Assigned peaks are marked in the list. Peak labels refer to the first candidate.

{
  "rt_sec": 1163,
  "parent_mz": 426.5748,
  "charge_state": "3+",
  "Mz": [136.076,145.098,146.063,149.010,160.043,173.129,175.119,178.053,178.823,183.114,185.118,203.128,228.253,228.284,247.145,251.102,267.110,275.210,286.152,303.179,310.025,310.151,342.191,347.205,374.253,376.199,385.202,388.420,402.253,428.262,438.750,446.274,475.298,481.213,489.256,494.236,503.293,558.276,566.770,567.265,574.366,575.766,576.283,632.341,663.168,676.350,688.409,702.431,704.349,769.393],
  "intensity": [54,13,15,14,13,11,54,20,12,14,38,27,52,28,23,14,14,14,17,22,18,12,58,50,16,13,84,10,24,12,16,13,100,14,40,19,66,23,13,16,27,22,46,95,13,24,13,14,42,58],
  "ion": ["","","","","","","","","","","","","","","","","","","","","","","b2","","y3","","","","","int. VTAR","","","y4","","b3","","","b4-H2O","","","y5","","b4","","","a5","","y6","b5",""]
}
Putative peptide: (cam)-RQFSQVTARK
Est. probability: 60%

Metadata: The analysed material came from Temnothorax nylanderi. Protein digestion was performed with trypsin. The instrument in this experiment was Q Exactive HF; ions were fragmented by HCD.